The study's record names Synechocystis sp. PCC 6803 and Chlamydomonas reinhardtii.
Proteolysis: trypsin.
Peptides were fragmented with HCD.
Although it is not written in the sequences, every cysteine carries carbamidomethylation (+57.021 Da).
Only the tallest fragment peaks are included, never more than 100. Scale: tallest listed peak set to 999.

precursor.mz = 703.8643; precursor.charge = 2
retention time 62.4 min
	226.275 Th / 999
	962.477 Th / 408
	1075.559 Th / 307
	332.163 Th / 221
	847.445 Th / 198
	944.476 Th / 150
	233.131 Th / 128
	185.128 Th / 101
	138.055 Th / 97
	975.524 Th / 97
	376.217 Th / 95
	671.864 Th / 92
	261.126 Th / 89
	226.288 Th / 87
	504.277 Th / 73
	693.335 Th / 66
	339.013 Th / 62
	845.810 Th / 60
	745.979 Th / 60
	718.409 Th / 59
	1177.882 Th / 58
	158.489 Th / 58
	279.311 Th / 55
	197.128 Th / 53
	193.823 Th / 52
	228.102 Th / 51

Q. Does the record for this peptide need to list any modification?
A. Yes, the peptide carries oxidation on M3.

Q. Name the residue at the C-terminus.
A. Lysine, i.e. K.

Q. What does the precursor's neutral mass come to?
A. 1405.714 Da [(m/z − 1.00728) × 2].

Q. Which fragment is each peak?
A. 376.217 (y4), 504.277 (y5), 718.409 (y7), 847.445 (y8), 962.477 (y9), 1075.559 (y10), 185.128 (b2), 332.163 (b3), 944.476 (y9-H2O), 671.864 (precursor-CH4SO(2+)), 233.131 (internal M[Oxidation]L-CO), 261.126 (internal M[Oxidation]L)

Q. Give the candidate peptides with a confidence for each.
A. LAM[Oxidation]LDETLQASAK (99%)

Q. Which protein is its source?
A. Uncharacterized protein (CHLRE_03g184050v5, A0A2K3DXZ3, Chlamydomonas reinhardtii), residues 21 to 33.

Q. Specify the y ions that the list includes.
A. y4, y5, y7, y8, y9 and y10.

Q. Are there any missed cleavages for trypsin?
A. No site was missed.

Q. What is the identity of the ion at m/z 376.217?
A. Ion y4 is the peak at m/z 376.217: the last 4 residues (ASAK), charge 1+.